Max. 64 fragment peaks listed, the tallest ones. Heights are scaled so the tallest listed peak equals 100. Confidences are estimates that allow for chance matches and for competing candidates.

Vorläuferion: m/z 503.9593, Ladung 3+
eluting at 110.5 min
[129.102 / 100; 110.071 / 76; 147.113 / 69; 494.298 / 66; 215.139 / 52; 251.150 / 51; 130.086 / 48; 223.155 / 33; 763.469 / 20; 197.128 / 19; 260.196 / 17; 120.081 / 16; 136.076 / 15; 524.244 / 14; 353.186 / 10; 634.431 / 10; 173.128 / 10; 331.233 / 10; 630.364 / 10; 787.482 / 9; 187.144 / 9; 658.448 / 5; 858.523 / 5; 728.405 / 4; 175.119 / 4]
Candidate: HLSADKAETLIALK
Confidence in the match: 99%
Chemical formula: C67H116N18O21
Monoisotopic mass: 1508.8562 Da
Mass error: -0.1 ppm
Share of listed intensity explained: 79%
Cleavages seen: 8 of 13
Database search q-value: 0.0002
Taxon: Pseudomonas putida
Peak annotations:
[129.102 / 100 (y1-H2O); 110.071 / 76 (imm. H); 147.113 / 69 (y1); 494.298 / 66 (?); 215.139 / 52 (int. TL); 251.150 / 51 (b2); 130.086 / 48 (y1-NH3); 223.155 / 33 (a2); 763.469 / 20 (?); 197.128 / 19 (int. TL-H2O); 260.196 / 17 (y2); 120.081 / 16 (?); 136.076 / 15 (?); 524.244 / 14 (b5); 353.186 / 10 (b7-H2O^2+); 634.431 / 10 (?); 173.128 / 10 (?); 331.233 / 10 (y3); 630.364 / 10 (y12^2+); 787.482 / 9 (y7); 187.144 / 9 (int. TL-CO); 658.448 / 5 (y6); 858.523 / 5 (y8); 728.405 / 4 (?); 175.119 / 4 (?)]

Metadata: Sample species: Pseudomonas putida KT2440. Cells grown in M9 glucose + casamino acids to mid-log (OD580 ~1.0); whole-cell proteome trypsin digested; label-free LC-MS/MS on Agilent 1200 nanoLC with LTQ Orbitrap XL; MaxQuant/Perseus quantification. Sample conditions: strain: PaW85 (KT2440 isogenic); material: whole cells; genotype: truA deletion; medium: M9 glucose + casamino acids; time: mid-log phase. Proteins were proteolysed with trypsin. Analysis was carried out on LTQ Orbitrap XL.